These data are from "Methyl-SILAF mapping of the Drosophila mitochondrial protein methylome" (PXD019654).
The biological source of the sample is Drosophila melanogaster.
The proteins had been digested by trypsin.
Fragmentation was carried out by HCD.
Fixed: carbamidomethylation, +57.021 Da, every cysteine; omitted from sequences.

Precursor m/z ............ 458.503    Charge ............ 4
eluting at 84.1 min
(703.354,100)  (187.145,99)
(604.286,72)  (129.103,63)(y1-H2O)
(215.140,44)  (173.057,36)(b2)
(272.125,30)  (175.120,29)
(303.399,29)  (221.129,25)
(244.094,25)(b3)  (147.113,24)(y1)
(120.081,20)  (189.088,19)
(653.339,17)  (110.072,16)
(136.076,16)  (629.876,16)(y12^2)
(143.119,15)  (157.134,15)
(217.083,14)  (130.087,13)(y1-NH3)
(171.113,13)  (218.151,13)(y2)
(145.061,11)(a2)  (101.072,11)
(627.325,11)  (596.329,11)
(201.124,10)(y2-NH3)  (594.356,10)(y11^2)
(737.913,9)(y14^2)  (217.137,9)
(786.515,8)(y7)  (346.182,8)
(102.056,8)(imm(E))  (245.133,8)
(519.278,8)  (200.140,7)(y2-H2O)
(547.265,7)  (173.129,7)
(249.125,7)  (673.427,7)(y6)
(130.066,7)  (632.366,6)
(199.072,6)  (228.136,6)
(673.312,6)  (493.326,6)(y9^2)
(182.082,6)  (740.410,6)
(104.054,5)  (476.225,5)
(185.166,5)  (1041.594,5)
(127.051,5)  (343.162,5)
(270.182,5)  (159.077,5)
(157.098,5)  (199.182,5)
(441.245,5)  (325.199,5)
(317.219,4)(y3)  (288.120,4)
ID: DGAISEASDAKLKDIVAK, probability 0.99
Modified residues: none; Monoisotopic mass: 1829.9735 Da; Explained intensity: 26%; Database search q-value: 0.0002; Neutral mass: 1829.983 Da; Order not fixed by the main ion series: D1-G2, S5-E6, S8-D9, A10-K11, K13-I15